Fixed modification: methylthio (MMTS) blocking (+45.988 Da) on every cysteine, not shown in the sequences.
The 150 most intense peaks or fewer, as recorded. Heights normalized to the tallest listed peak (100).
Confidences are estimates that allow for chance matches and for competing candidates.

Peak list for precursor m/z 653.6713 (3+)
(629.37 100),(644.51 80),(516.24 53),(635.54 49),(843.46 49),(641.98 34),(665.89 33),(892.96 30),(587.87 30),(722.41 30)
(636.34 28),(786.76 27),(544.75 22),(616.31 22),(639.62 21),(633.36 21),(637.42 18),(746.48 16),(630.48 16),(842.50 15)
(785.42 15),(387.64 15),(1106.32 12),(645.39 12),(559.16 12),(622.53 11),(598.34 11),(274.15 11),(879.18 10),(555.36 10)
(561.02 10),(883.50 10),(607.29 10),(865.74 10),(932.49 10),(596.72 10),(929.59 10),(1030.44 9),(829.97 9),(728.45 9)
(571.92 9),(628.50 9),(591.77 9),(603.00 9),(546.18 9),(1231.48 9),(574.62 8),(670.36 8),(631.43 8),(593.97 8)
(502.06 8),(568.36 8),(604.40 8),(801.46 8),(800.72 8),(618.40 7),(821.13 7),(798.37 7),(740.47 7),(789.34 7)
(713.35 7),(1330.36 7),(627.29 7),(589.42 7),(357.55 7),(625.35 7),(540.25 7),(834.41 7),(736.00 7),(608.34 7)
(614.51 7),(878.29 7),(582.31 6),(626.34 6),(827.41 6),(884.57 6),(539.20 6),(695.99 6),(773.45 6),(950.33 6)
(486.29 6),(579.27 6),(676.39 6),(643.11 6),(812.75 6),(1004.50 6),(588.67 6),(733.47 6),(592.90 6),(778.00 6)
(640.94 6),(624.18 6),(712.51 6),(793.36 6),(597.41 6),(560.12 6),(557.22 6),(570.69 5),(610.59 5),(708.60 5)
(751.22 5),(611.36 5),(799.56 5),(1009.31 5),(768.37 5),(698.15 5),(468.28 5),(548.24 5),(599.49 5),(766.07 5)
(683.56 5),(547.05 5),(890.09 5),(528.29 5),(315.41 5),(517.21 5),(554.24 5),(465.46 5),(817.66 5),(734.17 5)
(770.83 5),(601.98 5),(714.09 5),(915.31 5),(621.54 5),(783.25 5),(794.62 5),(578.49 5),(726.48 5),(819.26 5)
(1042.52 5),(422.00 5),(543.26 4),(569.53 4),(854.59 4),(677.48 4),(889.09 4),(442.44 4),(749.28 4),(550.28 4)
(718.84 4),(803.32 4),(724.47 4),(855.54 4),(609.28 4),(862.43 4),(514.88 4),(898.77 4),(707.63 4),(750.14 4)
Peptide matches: {"DLGIHSEMFSGGVIELVR": "confident"}
Modifications: none
Molecular formula: C86H139N23O27S
Precursor mass error: -0.5 ppm
Backbone bonds with an ion: 10 of 17
Peak identities:
- y2, 274.15
- y4, 516.24
- y4 13C, 517.21
- b10 2+, 559.16
- b11 2+, 587.87
- b12-H2O 2+, 607.29
- b12 2+, 616.31
- y5, 629.37
- y5 13C, 630.48
- b13 2+, 665.89
- b14 2+, 722.41
- y6, 728.45
- y7, 785.42
- b15 2+, 786.76
- y8, 842.50
- b16 2+, 843.46
- b8, 883.50
- b8 13C, 884.57
- b17 2+, 892.96
- y9, 929.59
- b9, 1030.44
- b12, 1231.48

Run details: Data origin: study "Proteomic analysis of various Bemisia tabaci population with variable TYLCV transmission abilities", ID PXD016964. The sample derives from Bemisia tabaci. Conditions of this sample: material: whole adult insects; medium: cotton seedlings. Proteins were proteolysed with trypsin. The mass spectrometer was LTQ Orbitrap Velos. Fragments were measured at unit resolution, so match them within 0.5 m/z.